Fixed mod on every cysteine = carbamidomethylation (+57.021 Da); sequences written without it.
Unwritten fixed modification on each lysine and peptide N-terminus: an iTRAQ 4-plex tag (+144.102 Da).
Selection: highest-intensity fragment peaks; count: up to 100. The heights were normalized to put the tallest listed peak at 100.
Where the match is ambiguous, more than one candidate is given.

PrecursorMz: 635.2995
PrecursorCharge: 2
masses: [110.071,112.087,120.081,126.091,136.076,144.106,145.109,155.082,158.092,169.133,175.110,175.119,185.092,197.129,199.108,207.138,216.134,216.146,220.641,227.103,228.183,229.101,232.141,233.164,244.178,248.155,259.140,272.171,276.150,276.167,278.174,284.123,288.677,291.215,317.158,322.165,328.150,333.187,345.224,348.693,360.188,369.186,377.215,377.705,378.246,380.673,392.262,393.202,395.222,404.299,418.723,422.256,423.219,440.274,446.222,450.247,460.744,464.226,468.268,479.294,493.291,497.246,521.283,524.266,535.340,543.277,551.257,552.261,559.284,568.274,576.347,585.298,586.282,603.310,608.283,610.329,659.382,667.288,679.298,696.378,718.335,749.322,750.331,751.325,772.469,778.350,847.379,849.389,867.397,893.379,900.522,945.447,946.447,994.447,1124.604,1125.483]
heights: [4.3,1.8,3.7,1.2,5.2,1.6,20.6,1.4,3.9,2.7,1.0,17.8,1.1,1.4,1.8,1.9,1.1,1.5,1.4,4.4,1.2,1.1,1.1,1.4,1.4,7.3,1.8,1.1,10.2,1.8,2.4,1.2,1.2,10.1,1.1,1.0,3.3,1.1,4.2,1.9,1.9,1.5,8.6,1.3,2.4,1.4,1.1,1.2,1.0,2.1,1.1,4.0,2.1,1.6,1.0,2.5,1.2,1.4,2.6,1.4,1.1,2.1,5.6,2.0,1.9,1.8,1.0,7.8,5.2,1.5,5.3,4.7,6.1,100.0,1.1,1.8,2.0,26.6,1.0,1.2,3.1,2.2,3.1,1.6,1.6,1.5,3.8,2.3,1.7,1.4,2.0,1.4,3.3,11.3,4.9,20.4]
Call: MFEDPETTR (confidence 0.99)
Modified residues: only the fixed ones
Calculated monoisotopic mass: 1268.5829 Da
Explained intensity: 59%
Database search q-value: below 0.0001
Protein's organism: Mus musculus
Fragment ions: {"immonium R-NH3": 112.087, "immonium F": 120.081, "tag ion": 145.109, "y1-NH3": 158.092, "y1": 175.119, "internal PE-CO": 199.108, "internal PE": 227.103, "a1": 248.155, "y2-NH3": 259.140, "b1": 276.150, "y2": 276.167, "internal PET": 328.150, "y3-NH3": 360.188, "y3": 377.215, "a2": 395.222, "b2": 423.219, "a3": 524.266, "b3": 552.261, "y5-H2O": 585.298, "y5-NH3": 586.282, "y5": 603.310, "b4": 667.288, "y6": 718.335, "y7": 847.379, "b6": 893.379}

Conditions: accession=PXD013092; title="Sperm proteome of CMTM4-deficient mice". The origin of the sample is Mus musculus. Experimental condition: material: sperm; itraq mix: Cmtm4 knockout and wild type. Digestion was done with trypsin. The mass spectrometer used for acquisition was Q Exactive.